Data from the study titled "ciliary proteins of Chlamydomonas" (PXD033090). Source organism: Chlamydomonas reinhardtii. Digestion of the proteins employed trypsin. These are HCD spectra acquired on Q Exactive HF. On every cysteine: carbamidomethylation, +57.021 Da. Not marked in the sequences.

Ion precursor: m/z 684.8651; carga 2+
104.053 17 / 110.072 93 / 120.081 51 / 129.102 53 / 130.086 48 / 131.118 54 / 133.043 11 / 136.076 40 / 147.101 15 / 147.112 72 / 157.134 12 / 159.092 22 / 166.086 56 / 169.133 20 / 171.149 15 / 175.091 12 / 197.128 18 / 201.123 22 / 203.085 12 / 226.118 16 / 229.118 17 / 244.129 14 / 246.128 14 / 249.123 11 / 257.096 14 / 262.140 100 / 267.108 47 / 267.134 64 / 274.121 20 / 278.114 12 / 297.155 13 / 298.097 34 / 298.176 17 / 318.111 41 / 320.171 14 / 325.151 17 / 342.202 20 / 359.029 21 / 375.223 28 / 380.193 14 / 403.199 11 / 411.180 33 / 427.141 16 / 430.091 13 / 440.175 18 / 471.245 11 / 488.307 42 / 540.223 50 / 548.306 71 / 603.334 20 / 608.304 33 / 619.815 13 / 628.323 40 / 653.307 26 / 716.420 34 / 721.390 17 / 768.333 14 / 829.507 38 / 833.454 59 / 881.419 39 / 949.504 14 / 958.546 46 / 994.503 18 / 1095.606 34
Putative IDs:
1. ICHEILDLLDK	99%
Mods: only the fixed ones
Chemical formula: C60H101N15O19S
Theoretical neutral mass: 1367.7119 Da
Mass error: +2.7 ppm
Share of listed intensity explained: 59%
Cleavages seen: 10 of 10
Protein match: 14-3-3-like protein (erb14, Q7X7A7)
Protein's organism: Chlamydomonas reinhardtii
Observed mass: 1367.716 Da
Identified fragments: H immonium 110.072; y1-H2O 129.102; y1-NH3 130.086; C(cam) immonium 133.043; y1 147.112; int. LD-CO 201.123; int. LD 229.118; y2-H2O 244.129; a2 246.128; y2 262.140; int. HE 267.108; b2 274.121; int. CH 298.097; int. ILD 342.202; y3 375.223; int. HEI 380.193; b3 411.180; int. CHE 427.141; int. EILD 471.245; y4 488.307; b4 540.223; y9++ 548.306; y5 603.334; y10++ 628.323; b5 653.307; y6 716.420; y7 829.507; b7 881.419; y8 958.546; b8 994.503; y9 1095.606